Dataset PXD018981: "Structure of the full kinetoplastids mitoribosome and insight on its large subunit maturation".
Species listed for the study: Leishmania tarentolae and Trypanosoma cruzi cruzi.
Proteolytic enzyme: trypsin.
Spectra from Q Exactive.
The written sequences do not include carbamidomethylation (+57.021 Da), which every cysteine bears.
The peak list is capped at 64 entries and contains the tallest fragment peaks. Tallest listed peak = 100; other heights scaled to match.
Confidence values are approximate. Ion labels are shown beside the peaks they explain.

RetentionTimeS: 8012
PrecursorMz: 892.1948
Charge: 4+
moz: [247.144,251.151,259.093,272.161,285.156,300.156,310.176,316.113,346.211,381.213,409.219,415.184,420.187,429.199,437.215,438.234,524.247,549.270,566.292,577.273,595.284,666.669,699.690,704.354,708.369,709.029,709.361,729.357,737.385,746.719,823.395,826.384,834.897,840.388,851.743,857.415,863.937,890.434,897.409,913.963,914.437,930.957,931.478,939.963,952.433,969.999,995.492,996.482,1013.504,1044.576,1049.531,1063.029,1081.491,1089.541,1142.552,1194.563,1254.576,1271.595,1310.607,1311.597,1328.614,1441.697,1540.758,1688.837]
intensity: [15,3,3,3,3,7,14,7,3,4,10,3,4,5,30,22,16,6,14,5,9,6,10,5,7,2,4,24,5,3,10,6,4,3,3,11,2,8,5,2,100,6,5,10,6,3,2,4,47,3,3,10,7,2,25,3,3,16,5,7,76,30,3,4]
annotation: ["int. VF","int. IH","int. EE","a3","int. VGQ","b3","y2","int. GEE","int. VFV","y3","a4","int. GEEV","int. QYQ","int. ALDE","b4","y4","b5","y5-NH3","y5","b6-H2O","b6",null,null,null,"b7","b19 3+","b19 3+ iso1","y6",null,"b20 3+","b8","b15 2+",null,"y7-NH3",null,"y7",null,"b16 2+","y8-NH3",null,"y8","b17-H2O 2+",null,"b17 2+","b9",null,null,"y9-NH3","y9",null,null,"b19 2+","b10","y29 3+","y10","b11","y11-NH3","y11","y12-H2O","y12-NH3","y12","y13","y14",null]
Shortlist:
1. DAIHSALDEELARDDKVFVIGEEVGQYQGAYK, firm
Elemental formula: C157H241N41O54; Error: +3.6 ppm; From protein: Pyruvate dehydrogenase E1 component subunit beta (LtaPh_2518000, A0A640KP99); Residues the ladder does not order: D1-I3, A12-D15, Y31-K32